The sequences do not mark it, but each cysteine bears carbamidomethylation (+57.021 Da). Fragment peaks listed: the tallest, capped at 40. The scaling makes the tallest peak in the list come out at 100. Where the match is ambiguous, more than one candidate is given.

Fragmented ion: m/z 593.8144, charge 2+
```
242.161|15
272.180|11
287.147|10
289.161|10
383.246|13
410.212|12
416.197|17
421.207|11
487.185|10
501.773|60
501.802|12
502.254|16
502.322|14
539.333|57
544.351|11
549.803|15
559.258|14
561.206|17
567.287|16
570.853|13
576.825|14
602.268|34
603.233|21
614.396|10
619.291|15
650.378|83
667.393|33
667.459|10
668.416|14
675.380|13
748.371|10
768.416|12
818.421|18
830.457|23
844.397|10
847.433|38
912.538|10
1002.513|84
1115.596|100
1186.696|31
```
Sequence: ALGDYQGVKVH
Certainty: very strong
PTMs: none; Elemental formula: C53H83N15O16; Matched intensity: 42%; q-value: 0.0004; Measured neutral mass: 1185.614 Da; Termini: one end was not made by the enzyme; Order not shown by the fragments: G3-D4, G7-V8, K9-H11
Interpreted peaks: 383.25 y3; 539.33 y5; 667.39 y6; 830.46 y7; 1002.51 y9; 1115.60 y10; 650.38 y6-17

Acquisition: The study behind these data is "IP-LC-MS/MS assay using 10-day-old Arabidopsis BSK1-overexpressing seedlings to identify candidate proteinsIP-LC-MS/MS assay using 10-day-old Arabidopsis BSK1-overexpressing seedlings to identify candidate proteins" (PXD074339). Sample organism: Arabidopsis thaliana. Sample conditions: material: seedlings; time: 10 days; extract: anti-GFP immunoprecipitation. Cleaved with trypsin. Instrument: timsTOF Pro, CID.